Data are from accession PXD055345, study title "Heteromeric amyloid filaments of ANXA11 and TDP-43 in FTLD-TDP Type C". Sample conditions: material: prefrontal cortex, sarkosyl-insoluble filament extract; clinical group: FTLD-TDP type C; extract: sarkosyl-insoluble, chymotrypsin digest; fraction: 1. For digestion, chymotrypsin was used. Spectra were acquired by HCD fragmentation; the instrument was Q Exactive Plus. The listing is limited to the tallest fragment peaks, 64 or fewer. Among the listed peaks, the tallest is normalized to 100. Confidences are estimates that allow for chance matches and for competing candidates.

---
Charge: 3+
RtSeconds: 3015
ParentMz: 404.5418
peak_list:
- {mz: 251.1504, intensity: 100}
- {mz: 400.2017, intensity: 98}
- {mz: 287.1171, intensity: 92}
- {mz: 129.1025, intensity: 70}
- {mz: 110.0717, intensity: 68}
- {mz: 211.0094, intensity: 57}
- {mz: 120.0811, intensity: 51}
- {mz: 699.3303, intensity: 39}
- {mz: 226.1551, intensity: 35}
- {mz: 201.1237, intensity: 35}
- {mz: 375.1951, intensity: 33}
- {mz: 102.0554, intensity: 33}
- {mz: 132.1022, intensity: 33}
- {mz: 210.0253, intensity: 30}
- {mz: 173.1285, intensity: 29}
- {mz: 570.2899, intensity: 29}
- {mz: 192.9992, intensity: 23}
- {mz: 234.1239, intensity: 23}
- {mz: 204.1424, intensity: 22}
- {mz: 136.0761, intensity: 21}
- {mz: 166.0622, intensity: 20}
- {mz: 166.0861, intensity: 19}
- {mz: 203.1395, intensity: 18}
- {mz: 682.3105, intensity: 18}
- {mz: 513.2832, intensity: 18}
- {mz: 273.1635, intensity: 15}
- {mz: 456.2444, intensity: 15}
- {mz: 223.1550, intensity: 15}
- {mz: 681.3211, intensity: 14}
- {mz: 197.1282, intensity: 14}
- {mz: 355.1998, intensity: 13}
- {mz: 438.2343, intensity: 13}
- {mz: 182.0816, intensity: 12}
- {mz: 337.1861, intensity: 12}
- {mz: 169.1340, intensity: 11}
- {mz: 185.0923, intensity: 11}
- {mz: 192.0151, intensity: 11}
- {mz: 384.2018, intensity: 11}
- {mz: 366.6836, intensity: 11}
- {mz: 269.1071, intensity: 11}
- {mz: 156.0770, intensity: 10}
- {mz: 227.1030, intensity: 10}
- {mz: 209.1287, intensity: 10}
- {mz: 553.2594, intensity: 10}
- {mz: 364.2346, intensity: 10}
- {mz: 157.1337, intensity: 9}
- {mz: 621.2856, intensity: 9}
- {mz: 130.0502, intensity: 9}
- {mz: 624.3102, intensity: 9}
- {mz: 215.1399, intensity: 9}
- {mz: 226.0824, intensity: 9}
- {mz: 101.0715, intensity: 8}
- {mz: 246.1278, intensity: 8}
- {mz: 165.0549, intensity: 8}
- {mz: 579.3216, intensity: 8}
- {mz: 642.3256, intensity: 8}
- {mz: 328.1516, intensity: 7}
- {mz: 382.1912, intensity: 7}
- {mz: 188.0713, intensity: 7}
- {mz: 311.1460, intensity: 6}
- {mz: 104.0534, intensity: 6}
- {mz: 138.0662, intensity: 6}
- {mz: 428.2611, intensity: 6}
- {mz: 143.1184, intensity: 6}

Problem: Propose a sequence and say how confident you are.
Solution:
  KPETNEILHM - very high

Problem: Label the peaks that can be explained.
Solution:
  287.1171 y2
  400.2017 y3
  513.2832 y4
  642.3256 y5
  226.1551 b2
  355.1998 b3
  456.2444 b4
  570.2899 b5
  699.3303 b6
  269.1071 y2-18
  382.1912 y3-18
  624.3102 y5-18
  209.1287 b2-17
  337.1861 b3-18
  438.2343 b4-18
  553.2594 b5-17
  681.3211 b6-18
  682.3105 b6-17
  328.1516 int(PET)
  364.2346 int(ILH)
  102.0554 immonium E
  104.0534 immonium M
  110.0717 immonium H